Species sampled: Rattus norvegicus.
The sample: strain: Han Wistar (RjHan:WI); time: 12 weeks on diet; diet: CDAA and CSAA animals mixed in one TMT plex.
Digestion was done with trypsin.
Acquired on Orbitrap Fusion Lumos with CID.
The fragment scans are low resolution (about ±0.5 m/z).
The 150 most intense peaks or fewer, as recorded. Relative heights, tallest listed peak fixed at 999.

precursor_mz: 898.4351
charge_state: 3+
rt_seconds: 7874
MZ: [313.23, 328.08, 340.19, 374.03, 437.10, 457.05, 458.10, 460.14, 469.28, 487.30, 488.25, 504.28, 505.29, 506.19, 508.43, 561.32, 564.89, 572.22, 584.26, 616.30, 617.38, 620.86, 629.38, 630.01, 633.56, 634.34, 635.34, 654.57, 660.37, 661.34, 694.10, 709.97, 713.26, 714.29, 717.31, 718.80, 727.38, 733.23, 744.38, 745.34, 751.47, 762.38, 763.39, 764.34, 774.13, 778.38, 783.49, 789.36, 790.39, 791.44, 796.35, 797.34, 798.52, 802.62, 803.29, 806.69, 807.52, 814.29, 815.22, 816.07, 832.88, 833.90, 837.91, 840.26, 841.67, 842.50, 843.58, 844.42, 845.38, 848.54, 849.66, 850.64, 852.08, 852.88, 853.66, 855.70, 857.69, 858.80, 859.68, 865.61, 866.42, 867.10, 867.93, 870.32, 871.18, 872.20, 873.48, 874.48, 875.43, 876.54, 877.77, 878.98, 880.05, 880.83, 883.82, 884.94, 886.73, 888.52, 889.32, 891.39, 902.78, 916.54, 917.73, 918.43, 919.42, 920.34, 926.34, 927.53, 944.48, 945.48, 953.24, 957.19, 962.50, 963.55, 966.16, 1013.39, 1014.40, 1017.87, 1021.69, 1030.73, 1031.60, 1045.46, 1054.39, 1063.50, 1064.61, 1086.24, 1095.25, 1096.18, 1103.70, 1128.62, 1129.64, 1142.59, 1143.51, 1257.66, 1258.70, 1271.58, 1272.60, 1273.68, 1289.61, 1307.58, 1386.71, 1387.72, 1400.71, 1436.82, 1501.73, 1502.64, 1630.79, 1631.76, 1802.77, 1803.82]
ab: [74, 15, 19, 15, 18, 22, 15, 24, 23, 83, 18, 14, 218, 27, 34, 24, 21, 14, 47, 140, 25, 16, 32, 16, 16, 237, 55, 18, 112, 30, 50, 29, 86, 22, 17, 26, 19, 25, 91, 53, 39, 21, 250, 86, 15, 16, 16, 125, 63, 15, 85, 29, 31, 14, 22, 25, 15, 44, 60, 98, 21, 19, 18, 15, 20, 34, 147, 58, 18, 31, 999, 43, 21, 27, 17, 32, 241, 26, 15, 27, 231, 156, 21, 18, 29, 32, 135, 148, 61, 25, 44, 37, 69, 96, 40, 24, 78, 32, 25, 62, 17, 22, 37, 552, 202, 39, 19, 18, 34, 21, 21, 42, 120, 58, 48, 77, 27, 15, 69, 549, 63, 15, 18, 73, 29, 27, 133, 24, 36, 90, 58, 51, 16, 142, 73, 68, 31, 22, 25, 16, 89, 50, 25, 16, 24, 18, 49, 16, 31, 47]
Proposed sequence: [TMT6plex]-TETVEEPLEEDETAQEEK[TMT6plex]E
Probability: 99%
Modified residues: a TMT 6/10/11-plex tag on the N-terminus and a TMT 6/10/11-plex tag on K18
Monoisotopic mass: 2692.2856 Da
Mass error: -0.8 ppm
Matched intensity: 53%
Source protein: Endoplasmin (Hsp90b1, Q66HD0)
Location: 286-304
Protein's organism: Rattus norvegicus
Order not fixed by the main ion series: T1-T3, P7-L8, K18-E19
Annotated peaks: y2-H2O (487.30), y2-H2O+i (488.25), y2 (505.29), y2+i (506.19), b3 (561.32), y3-H2O (616.30), b9^2 (629.38), y3 (634.34), y3+i (635.34), b4 (660.37), b4+i (661.34), y10^2 (718.80), b11^2 (751.47), y4 (763.39), y4+i (764.34), b5 (789.36), b5+i (790.39), b12^2 (816.07), b13-H2O^2 (857.69), b13^2 (866.42), y5-H2O (873.48), y5-NH3 (874.48), y5-NH3+i (875.43), y13^2 (888.52), y5 (891.39), b6 (918.43), b6+i (919.42), y6 (962.50), y6+i (963.55), b16^2 (1030.73), y7 (1063.50), y7+i (1064.61), b17^2 (1095.25), b8 (1128.62), b8+i (1129.64), b9 (1257.66), b9+i (1258.70), y9-H2O (1289.61), y9 (1307.58), b10 (1386.71), b10+i (1387.72), b11 (1501.73), b11+i (1502.64), b12 (1630.79), b12+i (1631.76), b14 (1802.77)